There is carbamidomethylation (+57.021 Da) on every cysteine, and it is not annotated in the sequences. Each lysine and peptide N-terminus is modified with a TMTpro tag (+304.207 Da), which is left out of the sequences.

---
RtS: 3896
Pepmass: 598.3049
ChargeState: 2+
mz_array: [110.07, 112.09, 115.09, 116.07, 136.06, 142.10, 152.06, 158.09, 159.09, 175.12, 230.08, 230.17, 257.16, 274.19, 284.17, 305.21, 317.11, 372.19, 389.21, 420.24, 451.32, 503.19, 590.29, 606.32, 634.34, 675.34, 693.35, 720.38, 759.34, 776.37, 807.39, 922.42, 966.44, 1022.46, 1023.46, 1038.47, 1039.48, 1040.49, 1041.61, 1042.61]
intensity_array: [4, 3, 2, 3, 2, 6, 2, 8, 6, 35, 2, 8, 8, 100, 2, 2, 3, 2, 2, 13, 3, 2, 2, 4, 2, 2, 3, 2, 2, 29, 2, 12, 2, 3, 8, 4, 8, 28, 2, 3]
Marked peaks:
112.09  imm. R-NH3
158.09  y(1)-NH3
159.09  imm. W
175.12  y(1)
230.08  int(ND)
257.16  y(2)-NH3
274.19  y(2)
305.21  tag ion
317.11  int(SND)
372.19  y(3)-NH3
389.21  y(3)
420.24  b(1)
503.19  int(WSND)
590.29  y(5)
606.32  b(2)
675.34  b(3)-H2O
693.35  b(3)
759.34  y(6)-NH3
776.37  y(6)
807.39  b(4)
922.42  b(5)
Proposed sequence: DWSNDVR [near certain, 99%]
Modified residues: only the fixed ones; Formula: C45[13C]7H79N13[15N]2O17; Calculated monoisotopic mass: 1194.5954 Da; Share of listed intensity explained: 72%; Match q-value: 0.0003; Organism: Homo sapiens

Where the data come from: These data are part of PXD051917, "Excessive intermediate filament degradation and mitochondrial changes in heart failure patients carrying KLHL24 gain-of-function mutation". Organism(s): Homo sapiens. The digestion used trypsin. Fragment spectra were generated by HCD and measured on Orbitrap Exploris 480.